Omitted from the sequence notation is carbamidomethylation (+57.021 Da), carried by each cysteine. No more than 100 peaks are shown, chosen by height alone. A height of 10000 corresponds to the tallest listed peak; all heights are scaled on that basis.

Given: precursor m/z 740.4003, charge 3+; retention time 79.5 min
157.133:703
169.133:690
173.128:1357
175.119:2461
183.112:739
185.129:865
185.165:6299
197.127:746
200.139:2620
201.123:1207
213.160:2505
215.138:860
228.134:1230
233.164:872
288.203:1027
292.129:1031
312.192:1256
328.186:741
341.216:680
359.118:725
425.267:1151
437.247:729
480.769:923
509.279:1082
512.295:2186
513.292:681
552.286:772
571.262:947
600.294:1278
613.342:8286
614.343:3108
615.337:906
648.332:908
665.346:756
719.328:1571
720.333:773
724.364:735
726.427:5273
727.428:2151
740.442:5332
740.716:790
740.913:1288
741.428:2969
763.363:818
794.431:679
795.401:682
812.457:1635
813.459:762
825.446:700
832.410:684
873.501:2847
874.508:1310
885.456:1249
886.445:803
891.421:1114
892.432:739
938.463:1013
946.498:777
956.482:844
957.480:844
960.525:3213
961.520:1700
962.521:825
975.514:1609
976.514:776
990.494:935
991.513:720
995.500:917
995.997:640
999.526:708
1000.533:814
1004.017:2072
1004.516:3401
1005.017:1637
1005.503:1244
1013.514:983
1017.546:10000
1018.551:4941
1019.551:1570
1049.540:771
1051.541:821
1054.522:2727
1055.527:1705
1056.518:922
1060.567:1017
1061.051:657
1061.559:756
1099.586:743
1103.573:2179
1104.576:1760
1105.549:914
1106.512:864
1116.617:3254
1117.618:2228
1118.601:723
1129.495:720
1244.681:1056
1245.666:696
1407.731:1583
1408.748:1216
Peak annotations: 175.119 (y1+ +R); 288.203 (y2+ +L); 425.267 (y3+ +H); 512.295 (y4+ +S); 613.342 (y5+ +T); 726.427 (y6+ +I); 873.501 (y7+ +F); 437.247 (y7++); 960.525 (y8+ +S); 480.769 (y8++); 1017.546 (y9+ +G); 509.279 (y9++); 1116.617 (y10+ +V); 1244.681 (y11+ +Q); 1407.731 (y12+ +Y); 946.498 (y16++); 1004.017 (y17++ +D); 1060.567 (y18++ +L); 213.160 (b2+ +VL); 328.186 (b3+ +D); 571.262 (b5+ +NE); 812.457 (b7+ +KI); 975.514 (b8+ +Y); 1103.573 (b9+ +Q); 552.286 (b9++); 999.526 (y9-H2O+); 1000.533 (y9-NH3+); 1099.586 (y10-NH3+); 995.500 (y17-NH3++); 1051.541 (y18-H2O++); 794.431 (b7-H2O+); 665.346 (b12-NH3++); 795.401 (b14-NH3++); 957.480 (b17-H2O++); 185.165 (a2+); 197.127 (IT-H2O internal); 200.139 (QV-CO internal); 215.138 (IT internal); 228.134 (QV internal); 292.129 (YQ internal); 359.118 (DNE internal); 614.343 (y5+ isotope); 727.428 (y6+ isotope); 813.459 (b7+ isotope); 874.508 (y7+ isotope); 961.520 (y8+ isotope); 962.521 (y8+ 2nd isotope); 976.514 (b8+ isotope); 995.997 (y17-NH3++ isotope); 1004.516 (y17++ isotope); 1005.017 (y17++ 2nd isotope); 1018.551 (y9+ isotope); 1019.551 (y9+ 2nd isotope); 1104.576 (b9+ isotope); 1117.618 (y10+ isotope)
Match: VLDNEKIYQVGSFITSHLR
Reliability: 0.99
Modifications: none | Monoisotopic mass: 2218.1746 Da | Precursor mass error: +2.0 ppm | Protein: Apolipophorins (100120378, A0A7M7G5E8)

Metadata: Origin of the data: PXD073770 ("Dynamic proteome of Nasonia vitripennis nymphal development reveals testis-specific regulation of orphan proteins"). The sample material stems from Nasonia vitripennis. Peptides were generated by digestion with trypsin. Recorded on Q Exactive HF.